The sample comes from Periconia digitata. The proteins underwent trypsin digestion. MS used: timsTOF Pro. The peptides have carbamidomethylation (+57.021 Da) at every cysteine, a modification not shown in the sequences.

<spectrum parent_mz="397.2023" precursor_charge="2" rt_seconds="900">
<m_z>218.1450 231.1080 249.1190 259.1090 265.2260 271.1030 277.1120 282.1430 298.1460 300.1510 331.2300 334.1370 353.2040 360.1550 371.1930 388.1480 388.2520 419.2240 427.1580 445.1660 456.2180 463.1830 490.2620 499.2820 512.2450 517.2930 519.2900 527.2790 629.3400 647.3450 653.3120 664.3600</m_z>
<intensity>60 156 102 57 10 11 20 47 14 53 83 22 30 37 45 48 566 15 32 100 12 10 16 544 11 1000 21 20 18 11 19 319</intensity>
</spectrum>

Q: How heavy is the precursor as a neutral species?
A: 792.390 Da, the result of (m/z minus 1.00728) times 2.

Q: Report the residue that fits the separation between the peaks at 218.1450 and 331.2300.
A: Between the peaks lies a gap of 113.0850, matching leucine or isoleucine (L/I), for which the residue mass is 113.0841.

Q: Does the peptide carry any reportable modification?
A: Nope.

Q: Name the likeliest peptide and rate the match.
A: {"EFEGLAK": "confident"}

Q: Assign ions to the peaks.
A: 218.1450: y2, 249.1190: a2, 277.1120: b2, 282.1430: internal EGL-H2O, 300.1510: internal EGL, 331.2300: y3, 334.1370: internal FEG, 388.1480: b3-H2O, 388.2520: y4, 445.1660: b4-H2O, 463.1830: b4, 499.2820: y5-H2O, 517.2930: y5, 664.3600: y6

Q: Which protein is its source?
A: Histidine kinase/HSP90-like ATPase domain-containing protein (PDIGIT_LOCUS8746, A0A9W4XS87), residues 540 to 546.

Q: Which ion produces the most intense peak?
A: Identity of m/z 517.2930: y5 - the last 5 residues (EGLAK), charge 1+.

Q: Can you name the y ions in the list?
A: y2, y3, y4, y5 and y6.